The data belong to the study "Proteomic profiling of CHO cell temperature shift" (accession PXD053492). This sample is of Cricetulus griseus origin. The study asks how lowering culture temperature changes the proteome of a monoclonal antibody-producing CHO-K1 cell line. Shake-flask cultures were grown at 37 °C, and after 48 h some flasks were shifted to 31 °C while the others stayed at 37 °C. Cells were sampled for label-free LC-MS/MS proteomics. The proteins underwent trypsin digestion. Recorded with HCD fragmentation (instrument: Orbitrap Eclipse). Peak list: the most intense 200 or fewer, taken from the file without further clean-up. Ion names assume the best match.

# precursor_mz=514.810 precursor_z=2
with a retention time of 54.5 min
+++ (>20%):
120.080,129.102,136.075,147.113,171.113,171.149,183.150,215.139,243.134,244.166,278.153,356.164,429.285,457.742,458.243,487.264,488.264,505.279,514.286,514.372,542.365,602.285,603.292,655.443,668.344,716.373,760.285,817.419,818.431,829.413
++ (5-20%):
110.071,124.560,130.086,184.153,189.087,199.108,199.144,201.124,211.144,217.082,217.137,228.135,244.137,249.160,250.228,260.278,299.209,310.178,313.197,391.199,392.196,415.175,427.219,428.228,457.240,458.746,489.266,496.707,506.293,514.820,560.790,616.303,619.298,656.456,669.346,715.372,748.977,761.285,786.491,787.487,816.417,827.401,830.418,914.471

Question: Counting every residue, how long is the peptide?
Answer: It contains 9 residues.

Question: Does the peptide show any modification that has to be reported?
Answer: No, nothing to report.

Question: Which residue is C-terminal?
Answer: Lysine (K)

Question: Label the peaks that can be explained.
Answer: 147.113: y1, 244.166: y2, 429.285: y4, 542.365: y5, 655.443: y6, 786.491: y7, 243.134: b2, 487.264: b4, 129.102: y1-H2O, 130.086: y1-NH3, 356.164: b3-H2O, 215.139: a2, 506.293: p-NH3 2+, 299.209: internal LGK, 244.137: b2 iso1, 787.487: y7 iso1

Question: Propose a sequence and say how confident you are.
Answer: ELMLLGKPK
Confidence: 99%